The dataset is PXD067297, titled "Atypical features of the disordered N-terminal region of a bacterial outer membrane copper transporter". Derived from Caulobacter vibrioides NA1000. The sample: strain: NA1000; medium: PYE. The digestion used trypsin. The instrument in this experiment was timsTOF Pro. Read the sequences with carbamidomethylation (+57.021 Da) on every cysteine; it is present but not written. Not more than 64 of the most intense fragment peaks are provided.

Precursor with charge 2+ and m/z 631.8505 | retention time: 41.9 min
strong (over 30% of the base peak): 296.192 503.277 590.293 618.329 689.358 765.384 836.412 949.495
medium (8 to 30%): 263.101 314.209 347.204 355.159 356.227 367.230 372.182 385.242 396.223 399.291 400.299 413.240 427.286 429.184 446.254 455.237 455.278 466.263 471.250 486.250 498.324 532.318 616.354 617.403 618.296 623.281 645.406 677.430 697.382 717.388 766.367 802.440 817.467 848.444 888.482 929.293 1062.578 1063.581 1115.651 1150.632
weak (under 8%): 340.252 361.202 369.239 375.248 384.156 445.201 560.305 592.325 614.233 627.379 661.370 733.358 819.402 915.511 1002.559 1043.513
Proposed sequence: ISIIAFDQKVE
ID confidence: 99%
Modified residues: none; Chemical formula: C58H95N13O18; Theoretical neutral mass: 1261.6918 Da; Precursor error: -4.2 ppm; Matched intensity: 47%; Backbone bonds with an ion: 8 of 10; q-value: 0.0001; Protein: Beta-barrel assembly machine (BAM) protein BamB (bamB, A0A0H3C8T6); Taxon: Caulobacter vibrioides; Measured neutral mass: 1261.686 Da; Order not shown by the fragments: I1-S2, K9-V10
Peaks accounted for:
503.277,y4
765.384,y6
836.412,y7
949.495,y8
1062.578,y9
314.209,b3
427.286,b4
498.324,b5
645.406,b6
888.482,b8
1115.651,b10
486.250,y4-NH3
819.402,y7-NH3
296.192,b3-H2O
627.379,b6-H2O
617.403,a6
263.101,int FD
356.227,int QKV
385.242,int SIIA